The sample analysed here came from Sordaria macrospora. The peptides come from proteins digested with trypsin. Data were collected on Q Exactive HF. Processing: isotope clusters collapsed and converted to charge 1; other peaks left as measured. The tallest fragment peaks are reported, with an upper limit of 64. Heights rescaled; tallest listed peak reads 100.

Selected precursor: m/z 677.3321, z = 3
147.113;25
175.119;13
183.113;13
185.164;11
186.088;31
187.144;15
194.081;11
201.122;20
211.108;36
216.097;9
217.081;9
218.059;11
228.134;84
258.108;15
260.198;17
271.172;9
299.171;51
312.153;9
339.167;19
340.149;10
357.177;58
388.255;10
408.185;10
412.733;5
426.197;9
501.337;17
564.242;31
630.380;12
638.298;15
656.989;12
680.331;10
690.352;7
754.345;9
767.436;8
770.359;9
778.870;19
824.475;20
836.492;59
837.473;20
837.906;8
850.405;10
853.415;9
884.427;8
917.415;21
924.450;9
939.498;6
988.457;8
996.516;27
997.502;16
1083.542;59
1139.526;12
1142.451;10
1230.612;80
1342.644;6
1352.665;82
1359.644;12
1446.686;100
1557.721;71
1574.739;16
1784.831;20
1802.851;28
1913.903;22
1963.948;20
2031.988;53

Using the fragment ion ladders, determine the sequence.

The precursor appears at m/z 677.3321 with charge 3+; its neutral mass is 2028.974 Da.

y ions: C-terminus first, starting mass water plus a proton (19.018):
y1 147.113: +128.095 = K
y2 260.198: +113.085 = L/I
y3 388.255: +128.057 = Q
y4 501.337: +113.082 = L/I
y5 630.380: +129.043 = E
y6 767.436: +137.056 = H
y7 824.475: +57.039 = G
y8 939.498: +115.023 = a gap consistent with D
y9 996.516: +57.018 = G
y10 1083.542: +87.026 = S
y11 1230.612: +147.070 = F
y12 1359.644: +129.032 = E
y13 1446.686: +87.042 = S
y14 1574.739: +128.053 = Q
y16 1802.851: +228.112 = a gap that fits D + L/I, or E + V, or M + P (order open)
From the final y ion to the full peptide (MH+): 227.13 = a gap that fits A + R, or L/I + N, or Q + V (order open)

b ladder (N-terminus first), start = proton (1.007):
b2 228.134: +227.127 = a gap that fits A + R, or L/I + N, or Q + V (order open)
b3 357.177: +129.043 = E

The complement of y 1574.739 lies 99.07 from b 357.177: V

That gives [227.127]EVQSEFSG[115.023]GHELQLK; these steps do not settle the rest. Any L could be I.

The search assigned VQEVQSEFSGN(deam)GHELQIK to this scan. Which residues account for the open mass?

VQ accounts for the 227.127 gap (calc. 227.127).
N(deam) accounts for the 115.023 gap (calc. 115.027).
Its calculated mass is 2028.975 Da, and the precursor gives 2028.974.

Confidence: 0.99
Interpreted peaks:
1446.686  y(13)
228.134  b(2)
1230.612  y(11)
1557.721  y(14)-NH3
1083.542  y(10)
357.177  b(3)
211.108  b(2)-NH3
1802.851  y(16)
996.516  y(9)
147.113  y(1)
1913.903  y(17)-NH3
1784.831  y(16)-H2O
824.475  y(7)
339.167  b(3)-H2O
778.870  y(14)-H2O²⁺
501.337  y(4)
260.198  y(2)
1574.739  y(14)
258.108  int. QE
630.380  y(5)
1359.644  y(12)
388.255  y(3)
680.331  y(12)²⁺
340.149  b(3)-NH3
216.097  int. QS
217.081  int. SE
767.436  y(6)
1342.644  y(12)-NH3
939.498  y(8)
412.733  y(7)²⁺